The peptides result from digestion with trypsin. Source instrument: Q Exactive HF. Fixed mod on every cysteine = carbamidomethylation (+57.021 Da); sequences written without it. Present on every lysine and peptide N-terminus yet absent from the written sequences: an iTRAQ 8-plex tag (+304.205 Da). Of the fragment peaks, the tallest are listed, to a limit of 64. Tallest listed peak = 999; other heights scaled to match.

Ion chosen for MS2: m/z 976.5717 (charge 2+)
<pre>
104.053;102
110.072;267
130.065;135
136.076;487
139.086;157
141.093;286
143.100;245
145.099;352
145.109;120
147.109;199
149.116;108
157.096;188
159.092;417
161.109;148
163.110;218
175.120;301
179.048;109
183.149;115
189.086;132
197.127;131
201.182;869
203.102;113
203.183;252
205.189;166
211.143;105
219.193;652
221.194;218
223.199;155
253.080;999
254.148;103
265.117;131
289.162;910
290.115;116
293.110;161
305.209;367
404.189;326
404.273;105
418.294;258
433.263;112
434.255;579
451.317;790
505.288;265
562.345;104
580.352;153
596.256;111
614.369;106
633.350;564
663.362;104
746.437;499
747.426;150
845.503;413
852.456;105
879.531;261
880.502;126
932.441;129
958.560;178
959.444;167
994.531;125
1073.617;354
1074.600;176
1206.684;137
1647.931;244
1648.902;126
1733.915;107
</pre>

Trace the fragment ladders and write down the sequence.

Charge 2+ and m/z 976.5717 put the neutral mass of the precursor at 1951.129 Da.

y series, read from the C-terminus, starting from water plus a proton (19.018):
y1 451.317: +432.299 = K(+304.21)
y2 580.352: +129.035 = E
y4 879.531: +299.179 = a gap (could be L/I + W, in either order)
Final y -> MH+: 1072.61 = an unread stretch

b ladder (N-terminus first), start = proton (1.007):
b1 434.255: +433.248 = E with the terminal +304.21
b2 505.288: +71.033 = A
b3 633.350: +128.062 = Q
b4 746.437: +113.087 = L/I
b5 845.503: +99.066 = V
b7 1073.617: +228.114 = a gap (could be D + L/I, or E + V, in either order)

These steps get as far as EAQLV<228.114><299.179>EK, leaving the gaps open. L = Leu or Ile.

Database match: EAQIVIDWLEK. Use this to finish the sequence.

ID accounts for the 228.114 gap (calc. 228.111).
WL accounts for the 299.179 gap (calc. 299.163).
Calculated mass 1951.124 Da; observed 1951.129 Da.

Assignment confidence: 99%
Peak annotations: y1 = 451.317, b1 = 434.255, b3 = 633.350, b4 = 746.437, W immonium = 159.092, b5 = 845.503, b7 = 1073.617, b2 = 505.288, y4 = 879.531, y2 = 580.352, y7 = 1206.684, y2-H2O = 562.345